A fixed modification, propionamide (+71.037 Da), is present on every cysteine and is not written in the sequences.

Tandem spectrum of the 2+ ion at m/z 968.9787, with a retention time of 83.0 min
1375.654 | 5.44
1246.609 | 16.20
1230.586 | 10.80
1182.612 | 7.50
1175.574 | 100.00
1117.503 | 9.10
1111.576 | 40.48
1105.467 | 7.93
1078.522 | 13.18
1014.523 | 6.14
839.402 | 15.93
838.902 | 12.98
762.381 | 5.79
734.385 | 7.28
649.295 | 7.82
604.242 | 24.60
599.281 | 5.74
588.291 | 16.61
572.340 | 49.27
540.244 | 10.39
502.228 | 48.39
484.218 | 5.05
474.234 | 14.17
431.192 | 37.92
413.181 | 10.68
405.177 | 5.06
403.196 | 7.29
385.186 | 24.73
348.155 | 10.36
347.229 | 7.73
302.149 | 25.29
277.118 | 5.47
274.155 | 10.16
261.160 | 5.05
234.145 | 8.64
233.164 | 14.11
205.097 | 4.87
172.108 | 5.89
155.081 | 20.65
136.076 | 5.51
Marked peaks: 233.164 [a2], 234.145 [y2], 261.160 [b2], 302.149 [internal PGF], 347.229 [y3], 348.155 [internal FEA], 405.177 [internal GFEA], 431.192 [internal PGFE], 502.228 [internal PGFEA], 572.340 [y5], 588.291 [y10++], 599.281 [internal PGFEAP], 604.242 [internal PPFM(ox)D], 734.385 [a7], 762.381 [b7], 838.902 [y15++], 839.402 [y15++ isotope], 1014.523 [y9-CH4SO], 1078.522 [y9], 1111.576 [y10-CH4SO], 1175.574 [y10], 1182.612 [y11-CH4SO], 1246.609 [y11], 1375.654 [y12]
First choice: FLPGFEAPPFM(ox)DPQLSK (confidence 0.99)
Molecular formula: C92H133N19O25S; Calculated mass: 1935.9441 Da; Intensity explained: 75%; Backbone bonds with an ion: 8 of 16; Source protein: 4-hydroxyphenylpyruvate dioxygenase (HPD, Q5EA20); Protein positions: 156-172; Order not shown by the fragments: F1-L2, P3-F5, P9-D12, P13-Q14, S16-K17

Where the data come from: Sample from Bos taurus. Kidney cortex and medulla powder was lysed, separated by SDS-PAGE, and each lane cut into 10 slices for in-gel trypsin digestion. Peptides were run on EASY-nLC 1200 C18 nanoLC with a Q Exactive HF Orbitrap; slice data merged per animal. Sample details: strain: German Holstein; material: kidney cortex and medulla; medium: total mixed ration, 15% crude protein. Protease: trypsin. Run on Q Exactive HF.